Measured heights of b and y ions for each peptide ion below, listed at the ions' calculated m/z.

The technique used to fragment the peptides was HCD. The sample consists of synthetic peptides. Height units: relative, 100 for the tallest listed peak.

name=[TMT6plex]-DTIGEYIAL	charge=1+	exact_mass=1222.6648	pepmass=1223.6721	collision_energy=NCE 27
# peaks
345.197 <12> (b1)
446.245 <14> (b2)
559.329 <31> (b3)
616.350 <12> (b4)
745.393 <56> (b5)
879.482 <1> (y8)
908.456 <77> (b6)
1021.540 <100> (b7)
1092.578 <59> (b8)
$$$$

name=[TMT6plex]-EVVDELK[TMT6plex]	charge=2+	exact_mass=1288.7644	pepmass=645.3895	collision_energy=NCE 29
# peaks
359.213 <52> (b1)
376.276 <37> (y1)
458.281 <42> (b2)
489.360 <29> (y2)
557.350 <29> (b3)
618.402 <95> (y3)
672.377 <100> (b4)
733.429 <34> (y4)
801.419 <27> (b5)
832.498 <31> (y5)
914.503 <18> (b6)
931.566 <32> (y6)
$$$$

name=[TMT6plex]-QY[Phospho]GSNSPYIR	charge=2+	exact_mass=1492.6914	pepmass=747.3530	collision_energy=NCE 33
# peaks
175.119 <100> (y1)
288.203 <16> (y2)
358.229 <43> (b1)
451.266 <6> (y3)
548.319 <57> (y4)
601.258 <14> (b2)
635.351 <22> (y5)
658.280 <8> (b3)
745.312 <7> (b4)
749.394 <9> (y6)
836.426 <4> (y7)
859.355 <26> (b5)
893.448 <14> (y8)
946.387 <36> (b6)
1043.440 <2> (b7)
1136.477 <17> (y9)
1206.503 <19> (b8)
1319.587 <30> (b9)
$$$$

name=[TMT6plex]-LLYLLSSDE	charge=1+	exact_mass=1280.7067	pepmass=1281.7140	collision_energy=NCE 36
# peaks
263.087 <2> (y2)
343.254 <76> (b1)
456.338 <87> (b2)
550.235 <2> (y5)
619.402 <100> (b3)
732.486 <55> (b4)
845.570 <16> (b5)
932.602 <6> (b6)
1134.661 <3> (b8)
$$$$